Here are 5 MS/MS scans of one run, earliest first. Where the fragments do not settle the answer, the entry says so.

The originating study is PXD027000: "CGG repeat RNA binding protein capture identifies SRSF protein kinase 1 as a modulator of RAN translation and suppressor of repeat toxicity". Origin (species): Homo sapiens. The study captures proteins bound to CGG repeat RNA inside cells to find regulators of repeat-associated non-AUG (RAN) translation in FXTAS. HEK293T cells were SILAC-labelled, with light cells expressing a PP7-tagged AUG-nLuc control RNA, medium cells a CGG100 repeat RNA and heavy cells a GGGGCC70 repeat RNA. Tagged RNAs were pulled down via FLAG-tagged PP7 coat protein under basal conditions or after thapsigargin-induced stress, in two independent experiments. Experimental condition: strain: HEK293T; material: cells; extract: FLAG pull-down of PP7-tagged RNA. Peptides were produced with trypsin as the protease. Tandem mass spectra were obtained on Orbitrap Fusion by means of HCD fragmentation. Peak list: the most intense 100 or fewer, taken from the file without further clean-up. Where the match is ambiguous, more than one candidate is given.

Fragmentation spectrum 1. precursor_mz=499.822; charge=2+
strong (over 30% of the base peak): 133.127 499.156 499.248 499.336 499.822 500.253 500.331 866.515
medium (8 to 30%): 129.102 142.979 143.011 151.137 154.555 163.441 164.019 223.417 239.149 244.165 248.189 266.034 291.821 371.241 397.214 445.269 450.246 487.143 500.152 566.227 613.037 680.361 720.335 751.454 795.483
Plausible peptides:
1. K(+4)AASGEAK(+4)PK(+4) (70%)
Observed mass: 997.629 Da
Fragment matches: 151.137 y1 +K(+4) | 248.189 y2 +P | 795.483 y8 | 866.515 y9 +A | 751.454 b8 | 133.127 y1-H2O | 499.822 parent++

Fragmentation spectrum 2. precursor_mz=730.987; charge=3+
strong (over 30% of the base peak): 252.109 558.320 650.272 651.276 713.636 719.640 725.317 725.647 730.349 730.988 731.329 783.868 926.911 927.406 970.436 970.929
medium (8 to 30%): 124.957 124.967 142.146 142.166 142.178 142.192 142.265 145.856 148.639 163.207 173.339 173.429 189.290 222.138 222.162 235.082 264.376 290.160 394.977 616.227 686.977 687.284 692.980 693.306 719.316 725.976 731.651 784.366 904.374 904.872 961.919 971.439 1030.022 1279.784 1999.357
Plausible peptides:
1. NHSGNDER(+6)DEEDEER(+6)ESK(+4) (60%)
Observed mass: 2189.939 Da
Fragment matches: 783.868 y12++ | 926.911 y15++ +GND | 970.436 y16++ +S | 252.109 b2 +NH | 961.919 y16-NH3++ | 235.082 b2-NH3 | 904.374 b15-NH3++ | 725.317 parent-NH3+++ | 730.988 parent+++ | 725.647 parent-NH3+++ isotope | 725.976 parent-NH3+++ 2nd isotope | 784.366 y12++ isotope | 904.872 b15-NH3++ isotope | 927.406 y15++ isotope | 970.929 y16++ isotope | 971.439 y16++ 2nd isotope

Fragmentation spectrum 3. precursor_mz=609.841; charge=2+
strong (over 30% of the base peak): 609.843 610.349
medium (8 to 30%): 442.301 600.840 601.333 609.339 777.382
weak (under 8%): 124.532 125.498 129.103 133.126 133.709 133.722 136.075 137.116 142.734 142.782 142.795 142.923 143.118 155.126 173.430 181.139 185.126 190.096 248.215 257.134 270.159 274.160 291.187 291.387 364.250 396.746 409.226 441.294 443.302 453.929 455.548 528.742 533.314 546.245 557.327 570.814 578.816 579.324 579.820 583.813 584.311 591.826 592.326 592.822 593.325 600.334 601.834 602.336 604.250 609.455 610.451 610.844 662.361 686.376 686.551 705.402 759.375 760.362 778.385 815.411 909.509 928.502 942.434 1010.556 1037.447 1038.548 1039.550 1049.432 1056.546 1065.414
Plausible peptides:
1. QR(+6)LEEDK(+4)ER(+6) (99%)
Theoretical neutral mass: 1217.6705 Da
Observed mass: 1217.667 Da
Fragment matches: 181.139 y1 +R(+6) | 442.301 y3 +K(+4)E | 557.327 y4 +D | 686.376 y5 +E | 815.411 y6 +E | 928.502 y7 +L | 291.187 b2 +QR(+6) | 533.314 b4 +LE | 662.361 b5 +E | 777.382 b6 +D | 909.509 b7 +K(+4) | 1038.548 b8 +E | 270.159 y4-H2O++ | 274.160 b2-NH3 | 759.375 b6-H2O | 760.362 b6-NH3 | 1010.556 a8 | 600.840 parent-H2O++ | 601.333 parent-NH3++ | 609.843 parent++ | 443.302 y3 isotope | 601.834 parent-NH3++ isotope | 602.336 parent-NH3++ 2nd isotope | 610.349 parent++ isotope | 778.385 b6 isotope | 1039.550 b8 isotope

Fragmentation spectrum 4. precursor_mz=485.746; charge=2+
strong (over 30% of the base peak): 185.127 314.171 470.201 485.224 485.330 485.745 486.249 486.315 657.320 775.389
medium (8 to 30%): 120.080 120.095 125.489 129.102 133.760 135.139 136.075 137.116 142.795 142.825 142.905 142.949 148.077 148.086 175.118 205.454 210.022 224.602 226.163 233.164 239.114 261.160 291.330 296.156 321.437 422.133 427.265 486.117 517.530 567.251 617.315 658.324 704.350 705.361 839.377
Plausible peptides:
1. LFR(+10)DDER(+10) (95%)
Theoretical neutral mass: 969.4783 Da
Observed mass: 969.477 Da
Fragment matches: 185.127 y1 +R(+10) | 314.171 y2 +E | 261.160 b2 +LF | 427.265 b3 +R(+10) | 657.320 b5 +DD | 296.156 y2-H2O | 839.377 y6-H2O | 233.164 a2 | 485.745 parent++ | 120.080 imm F | 486.249 parent++ isotope | 658.324 b5 isotope

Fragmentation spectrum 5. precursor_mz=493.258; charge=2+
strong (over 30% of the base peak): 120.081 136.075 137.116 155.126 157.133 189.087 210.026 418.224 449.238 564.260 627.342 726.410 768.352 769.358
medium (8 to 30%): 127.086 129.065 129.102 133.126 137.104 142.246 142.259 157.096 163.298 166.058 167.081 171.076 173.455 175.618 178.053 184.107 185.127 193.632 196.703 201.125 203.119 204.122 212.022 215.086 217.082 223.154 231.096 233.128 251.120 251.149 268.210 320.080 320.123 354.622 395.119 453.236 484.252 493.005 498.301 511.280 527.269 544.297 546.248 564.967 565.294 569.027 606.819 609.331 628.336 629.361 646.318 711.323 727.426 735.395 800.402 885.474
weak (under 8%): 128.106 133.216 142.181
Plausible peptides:
1. QMVETELK(+8) (85%)
Theoretical neutral mass: 984.5041 Da
Observed mass: 984.501 Da
Fragment matches: 155.126 y1 +K(+8) | 268.210 y2 +L | 498.301 y4 +TE | 627.342 y5 +E | 726.410 y6 +V | 137.116 y1-H2O | 609.331 y5-H2O | 484.252 parent-H2O++